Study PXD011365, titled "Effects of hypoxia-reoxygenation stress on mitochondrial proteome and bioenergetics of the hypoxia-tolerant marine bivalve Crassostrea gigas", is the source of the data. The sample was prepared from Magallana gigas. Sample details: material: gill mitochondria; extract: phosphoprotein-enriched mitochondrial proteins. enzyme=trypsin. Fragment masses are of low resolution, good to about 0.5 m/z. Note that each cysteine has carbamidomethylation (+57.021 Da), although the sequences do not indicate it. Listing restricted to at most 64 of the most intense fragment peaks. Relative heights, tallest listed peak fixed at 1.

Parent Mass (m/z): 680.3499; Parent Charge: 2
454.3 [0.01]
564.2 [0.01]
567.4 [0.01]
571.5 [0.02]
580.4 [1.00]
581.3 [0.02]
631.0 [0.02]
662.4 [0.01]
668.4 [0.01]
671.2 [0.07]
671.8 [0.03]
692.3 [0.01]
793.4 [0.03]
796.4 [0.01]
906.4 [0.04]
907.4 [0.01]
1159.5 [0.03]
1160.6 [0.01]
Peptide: VTPGVLTQEQCK
Probability correct: 99%
Mods: only the fixed ones; Precursor error: -0.8 ppm; Matched intensity: 89%; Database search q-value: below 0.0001; Precursor neutral mass: 1358.685 Da; Order not shown by the fragments: P3-V5, E9-K12
Assignments:
454.3 b5
564.2 y4
567.4 b6
571.5 y10-H2O²⁺
580.4 y10²⁺
631.0 y11²⁺
668.4 b7
692.3 y5
793.4 y6
906.4 y7
1159.5 y10
1160.6 y10 M+1